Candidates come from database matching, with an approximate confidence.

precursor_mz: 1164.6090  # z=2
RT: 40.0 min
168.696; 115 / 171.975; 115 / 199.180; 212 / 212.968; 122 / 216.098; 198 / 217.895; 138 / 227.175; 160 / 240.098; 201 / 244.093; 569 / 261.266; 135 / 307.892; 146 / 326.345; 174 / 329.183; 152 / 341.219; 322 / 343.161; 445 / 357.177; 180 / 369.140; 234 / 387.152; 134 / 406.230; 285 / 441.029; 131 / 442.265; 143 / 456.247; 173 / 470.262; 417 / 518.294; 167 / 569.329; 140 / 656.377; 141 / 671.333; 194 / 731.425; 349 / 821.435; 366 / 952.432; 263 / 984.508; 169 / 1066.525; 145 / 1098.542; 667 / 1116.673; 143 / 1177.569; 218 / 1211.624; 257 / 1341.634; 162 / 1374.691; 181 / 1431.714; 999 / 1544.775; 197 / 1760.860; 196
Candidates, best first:
1) LINEVTNIGYINYSTNLSTAK, almost certain
Modifications: none | Molecular formula: C103H166N26O35 | Precursor mass error: +1.1 ppm | Explained intensity: 61% | Backbone bonds with an ion: 11 of 20 | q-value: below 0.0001 | Organism: Flavobacterium johnsoniae | Neutral mass: 2327.203 Da
Fragment matches: y4 = 406.230, y8 = 821.435, y9 = 984.508, y10 = 1098.542, y11 = 1211.624, y12 = 1374.691, y13 = 1431.714, b2 = 227.175, b3 = 341.219, b4 = 470.262, b5 = 569.329, a2 = 199.180, a4 = 442.265, int TN = 216.098, int NE = 244.093, int TNI = 329.183, int NEV = 343.161, int INE = 357.177, int INEV = 456.247

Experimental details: The sample analysed here came from Flavobacterium johnsoniae UW101. Conditions of this sample: strain: UW101; extract: SDS-PAGE gel bands, trypsin digest. Proteins were digested with trypsin. MS instrument: Orbitrap Fusion Lumos.